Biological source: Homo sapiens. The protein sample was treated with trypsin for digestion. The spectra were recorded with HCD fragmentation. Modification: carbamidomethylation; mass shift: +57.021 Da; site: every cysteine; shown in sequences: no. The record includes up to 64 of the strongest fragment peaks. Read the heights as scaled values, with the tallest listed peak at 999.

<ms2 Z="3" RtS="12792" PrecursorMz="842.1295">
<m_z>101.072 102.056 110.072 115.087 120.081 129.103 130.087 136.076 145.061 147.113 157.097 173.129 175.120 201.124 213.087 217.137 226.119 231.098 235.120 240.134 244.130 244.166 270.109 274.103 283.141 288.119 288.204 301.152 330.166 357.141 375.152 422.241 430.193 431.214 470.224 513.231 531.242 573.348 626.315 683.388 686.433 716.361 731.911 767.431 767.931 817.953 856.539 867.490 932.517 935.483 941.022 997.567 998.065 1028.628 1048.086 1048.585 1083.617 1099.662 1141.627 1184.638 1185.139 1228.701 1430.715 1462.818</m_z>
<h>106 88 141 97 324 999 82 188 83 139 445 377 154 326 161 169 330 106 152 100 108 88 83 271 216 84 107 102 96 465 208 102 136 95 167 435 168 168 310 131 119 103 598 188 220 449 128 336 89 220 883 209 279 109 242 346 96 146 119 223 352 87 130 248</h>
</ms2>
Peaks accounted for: y1 +K at 147.113; y5 at 573.348; y6 +I at 686.433; y8 +GI at 856.539; y10 +TA at 1028.628; y11 +A at 1099.662; y12 +E at 1228.701; y13²⁺ +H at 683.388; y14 +P at 1462.818; y14²⁺ at 731.911; y15²⁺ +A at 767.431; y16²⁺ +T at 817.953; y17²⁺ +V at 867.490; y18²⁺ +F at 941.022; y19²⁺ +I at 997.567; y20²⁺ +T at 1048.086; y23²⁺ +SGE at 1184.638; b1 +[Carbamyl]-I at 157.097; b2 +S at 244.130; b3 +G at 301.152; b4 +E at 430.193; b5 +T at 531.242; y1-NH3 at 130.087; y18-NH3²⁺ at 932.517; b2-H2O at 226.119; b3-H2O at 283.141; b5-H2O at 513.231; b6-H2O at 626.315; a1 at 129.103; SG internal at 145.061; VT-CO internal at 173.129; VT internal at 201.124; ET-H2O internal at 213.087; ET internal at 231.098; PH internal at 235.120; GET-H2O internal at 270.109; SGE internal at 274.103; GET internal at 288.119; SGET internal at 375.152; immonium E at 102.056; immonium H at 110.072; immonium F at 120.081; y15²⁺+i at 767.931; y19²⁺+i at 998.065; y20²⁺+i at 1048.585; y23²⁺+i at 1185.139
Candidates, best first:
* [Carbamyl]-ISGETIFVTAPHEATAGIIGVNRK [fairly confident]
Mods: carbamylation on the N-terminus; Calculated mass: 2523.3445 Da; Intensity explained: 81%; Bond coverage: 18 of 23; Taxon: Homo sapiens; Observed mass: 2523.367 Da; Order not fixed by the main ion series: T15-A16, G17-I18, G20-R23